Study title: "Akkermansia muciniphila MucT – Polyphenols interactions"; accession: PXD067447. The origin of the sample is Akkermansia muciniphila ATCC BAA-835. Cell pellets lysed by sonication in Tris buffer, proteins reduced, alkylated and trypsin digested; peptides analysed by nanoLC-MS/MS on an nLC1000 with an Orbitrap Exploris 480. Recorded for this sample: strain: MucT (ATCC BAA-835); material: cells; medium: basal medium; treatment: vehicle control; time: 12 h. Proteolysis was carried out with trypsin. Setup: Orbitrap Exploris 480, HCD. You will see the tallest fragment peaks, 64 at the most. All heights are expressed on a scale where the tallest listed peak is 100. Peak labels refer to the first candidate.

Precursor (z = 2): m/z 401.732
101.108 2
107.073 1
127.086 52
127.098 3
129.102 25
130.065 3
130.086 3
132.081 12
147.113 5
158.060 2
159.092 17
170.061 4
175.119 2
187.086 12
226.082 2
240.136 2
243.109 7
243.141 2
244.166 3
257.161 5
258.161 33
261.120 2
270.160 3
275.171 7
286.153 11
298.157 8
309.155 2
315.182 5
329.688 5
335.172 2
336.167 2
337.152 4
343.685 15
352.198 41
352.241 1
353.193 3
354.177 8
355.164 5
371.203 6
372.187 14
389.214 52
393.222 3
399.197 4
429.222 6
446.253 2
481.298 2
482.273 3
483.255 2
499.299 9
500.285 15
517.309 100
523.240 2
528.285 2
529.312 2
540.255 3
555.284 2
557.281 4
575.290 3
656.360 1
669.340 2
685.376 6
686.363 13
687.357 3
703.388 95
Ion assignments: no ion series assigned
Best match: unassigned
Precursor neutral mass: 801.449 Da